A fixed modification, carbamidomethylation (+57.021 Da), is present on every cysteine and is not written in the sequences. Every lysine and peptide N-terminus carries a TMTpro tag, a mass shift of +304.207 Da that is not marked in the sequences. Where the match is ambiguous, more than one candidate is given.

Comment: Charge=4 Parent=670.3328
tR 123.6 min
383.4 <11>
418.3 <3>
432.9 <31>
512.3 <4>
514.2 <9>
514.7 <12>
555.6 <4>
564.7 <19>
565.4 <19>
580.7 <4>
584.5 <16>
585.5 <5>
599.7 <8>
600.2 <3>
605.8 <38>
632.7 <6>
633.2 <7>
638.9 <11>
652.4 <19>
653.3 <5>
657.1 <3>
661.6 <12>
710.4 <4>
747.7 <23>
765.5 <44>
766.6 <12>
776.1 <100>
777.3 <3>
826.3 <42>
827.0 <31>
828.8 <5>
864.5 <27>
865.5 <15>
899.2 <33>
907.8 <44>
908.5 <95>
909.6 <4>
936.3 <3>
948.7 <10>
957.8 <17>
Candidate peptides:
1. FAELVYTGFWHSPECEFVR: 0.99
Precursor error: +2.3 ppm
Bonds covered: 9 of 18
Protein's organism: Mus musculus
Neutral mass: 2677.302 Da
Residues the ladder does not order: F1-E3, F9-W10, H11-S12, P13-E14, C15-R19
Peak assignments: 710.4 = y5; 936.3 = y7; 580.7 = y9^2; 747.7 = y11^2; 776.1 = y12^2; 826.3 = y13^2; 907.8 = y14^2; 605.8 = y14^3; 957.8 = y15^2; 638.9 = y15^3; 652.4 = b3; 765.5 = b4; 383.4 = b4^2; 864.5 = b5; 432.9 = b5^2; 653.3 = b3 13C; 766.6 = b4 13C; 865.5 = b5 13C

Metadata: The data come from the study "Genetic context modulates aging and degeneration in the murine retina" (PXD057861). Species: Mus musculus. The peptides come from proteins digested with trypsin. Note that the data were acquired on Orbitrap Eclipse with CID fragmentation. Expect fragment mass errors of up to 0.5 m/z.